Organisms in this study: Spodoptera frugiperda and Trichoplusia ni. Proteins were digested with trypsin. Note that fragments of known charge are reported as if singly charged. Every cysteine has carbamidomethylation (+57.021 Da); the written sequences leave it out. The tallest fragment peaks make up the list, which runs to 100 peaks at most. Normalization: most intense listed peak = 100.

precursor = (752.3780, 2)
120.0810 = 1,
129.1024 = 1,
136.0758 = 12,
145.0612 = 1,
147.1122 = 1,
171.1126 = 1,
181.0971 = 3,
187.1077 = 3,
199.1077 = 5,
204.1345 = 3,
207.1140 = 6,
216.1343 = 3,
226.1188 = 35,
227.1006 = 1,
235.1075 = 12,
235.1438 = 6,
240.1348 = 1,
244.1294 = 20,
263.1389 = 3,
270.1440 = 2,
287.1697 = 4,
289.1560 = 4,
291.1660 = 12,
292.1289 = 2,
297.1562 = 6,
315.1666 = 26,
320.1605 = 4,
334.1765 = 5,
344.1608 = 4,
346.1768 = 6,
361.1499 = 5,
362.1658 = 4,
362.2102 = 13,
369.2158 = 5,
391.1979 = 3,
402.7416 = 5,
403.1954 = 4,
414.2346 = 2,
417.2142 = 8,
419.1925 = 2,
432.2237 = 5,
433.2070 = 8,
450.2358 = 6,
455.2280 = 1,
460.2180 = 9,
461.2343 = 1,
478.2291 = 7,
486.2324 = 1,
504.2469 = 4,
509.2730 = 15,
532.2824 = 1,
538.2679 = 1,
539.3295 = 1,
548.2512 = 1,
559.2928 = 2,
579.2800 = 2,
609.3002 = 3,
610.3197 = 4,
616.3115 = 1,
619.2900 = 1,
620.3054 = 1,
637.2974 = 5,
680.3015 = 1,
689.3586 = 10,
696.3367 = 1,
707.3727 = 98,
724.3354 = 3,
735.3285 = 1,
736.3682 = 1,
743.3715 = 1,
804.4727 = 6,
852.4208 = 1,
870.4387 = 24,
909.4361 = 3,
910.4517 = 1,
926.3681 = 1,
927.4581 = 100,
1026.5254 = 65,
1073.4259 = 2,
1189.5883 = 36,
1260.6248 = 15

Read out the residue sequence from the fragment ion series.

The precursor at m/z 752.3780 with charge 2+ has a neutral mass of 1502.741 Da.

From a start of water plus a proton (19.018), the y ions read from the C-terminal end:
y1 147.1122: +128.0944 = K
y2 204.1345: +57.0223 = G
y3 291.1660: +87.0315 = S
y5 509.2730: +218.1070 = maybe A + F; order not shown
y6 610.3197: +101.0467 = T
y7 707.3727: +97.0530 = P
y8 870.4387: +163.0660 = Y
y9 927.4581: +57.0194 = G
y10 1026.5254: +99.0673 = V
y11 1189.5883: +163.0629 = Y
y12 1260.6248: +71.0365 = A
Step from the final y ion to the whole peptide (MH+): 243.12 = maybe D + K, or R + S; order not shown

b-ion series, N-terminus onward, starting at 1.007 (a proton):
b2 145.0612: +144.0539 = maybe G + S; order not shown
b3 244.1294: +99.0682 = V
b4 315.1666: +71.0372 = A
b5 478.2291: +163.0625 = Y

From these steps alone: [144.0539 Da]VAYVGYPT[218.1070 Da]SGK.

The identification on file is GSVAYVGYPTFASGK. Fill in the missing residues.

The gap of 144.0539 is GS, calculated 144.053.
The gap of 218.1070 is FA, calculated 218.106.
The peptide's calculated mass is 1502.741 Da.

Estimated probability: 99%
Annotated peaks: 120.0810: imm(F), 129.1024: y(1)-H2O, 136.0758: imm(Y), 145.0612: b(2), 147.1122: y(1), 171.1126: int. VA, 181.0971: int. PT-H2O, 187.1077: y(2)-NH3, 199.1077: int. PT, 204.1345: y(2), 207.1140: int. AY-CO, 216.1343: a(3), 226.1188: b(3)-H2O, 235.1075: int. AY, 235.1438: int. YV-CO, 244.1294: b(3), 263.1389: int. YV, 287.1697: a(4), 291.1660: y(3), 297.1562: b(4)-H2O, 315.1666: b(4), 320.1605: int. YVG, 334.1765: int. VAY, 346.1768: int. PTF, 391.1979: int. AYVG, 417.2142: int. VGYP, 419.1925: int. GYPT, 450.2358: a(5), 455.2280: y(9)-H2O^2, 460.2180: b(5)-H2O, 478.2291: b(5), 504.2469: int. PTFAS, 509.2730: y(5), 559.2928: b(6)-H2O, 610.3197: y(6), 616.3115: b(7)-H2O, 689.3586: y(7)-H2O, 707.3727: y(7), 743.3715: precursor-H2O^2, 852.4208: y(8)-H2O, 870.4387: y(8), 927.4581: y(9), 1026.5254: y(10), 1189.5883: y(11), 1260.6248: y(12)